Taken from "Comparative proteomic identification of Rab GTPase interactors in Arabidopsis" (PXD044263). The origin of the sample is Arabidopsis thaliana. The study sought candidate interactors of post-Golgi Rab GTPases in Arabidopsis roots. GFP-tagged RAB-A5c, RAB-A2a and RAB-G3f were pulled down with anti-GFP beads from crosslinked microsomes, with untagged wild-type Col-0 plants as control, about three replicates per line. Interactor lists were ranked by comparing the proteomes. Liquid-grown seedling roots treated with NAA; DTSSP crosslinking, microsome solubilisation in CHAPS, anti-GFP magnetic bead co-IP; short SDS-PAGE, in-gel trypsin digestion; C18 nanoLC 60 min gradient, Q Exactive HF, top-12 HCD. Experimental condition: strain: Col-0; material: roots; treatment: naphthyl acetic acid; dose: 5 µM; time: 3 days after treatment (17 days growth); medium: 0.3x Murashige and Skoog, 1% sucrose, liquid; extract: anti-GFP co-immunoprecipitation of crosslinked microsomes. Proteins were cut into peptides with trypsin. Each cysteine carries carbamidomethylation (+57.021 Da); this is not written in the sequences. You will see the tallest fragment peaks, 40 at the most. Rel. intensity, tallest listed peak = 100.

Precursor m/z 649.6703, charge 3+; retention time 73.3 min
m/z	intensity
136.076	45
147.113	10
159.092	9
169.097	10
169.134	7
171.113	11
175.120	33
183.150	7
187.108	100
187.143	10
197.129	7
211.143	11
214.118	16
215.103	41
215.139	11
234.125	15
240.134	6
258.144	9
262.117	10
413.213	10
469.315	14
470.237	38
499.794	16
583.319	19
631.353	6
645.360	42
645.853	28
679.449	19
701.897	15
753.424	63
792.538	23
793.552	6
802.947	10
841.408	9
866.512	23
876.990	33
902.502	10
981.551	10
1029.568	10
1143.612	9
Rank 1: DVVNFASANYLGLIGHEK
Certainty: very high, 99%
Other possibilities: none close
Calculated mass: 1945.9898 Da
Share of listed intensity explained: 55%
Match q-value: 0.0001
Taxon: Arabidopsis thaliana
Order not shown by the fragments: D1-V2, V3-A8, G12-L13, H16-E17
Ion assignments: [(136.076, "Imm-Y"), (147.113, "y1"), (171.113, "internal LG"), (187.108, "a2"), (214.118, "internal VN"), (215.103, "b2"), (234.125, "internal NF-CO"), (258.144, "y2-H2O"), (262.117, "internal NF"), (413.213, "y3"), (470.237, "y4"), (583.319, "y5"), (753.424, "y7"), (866.512, "y8"), (1029.568, "y9"), (1143.612, "y10")]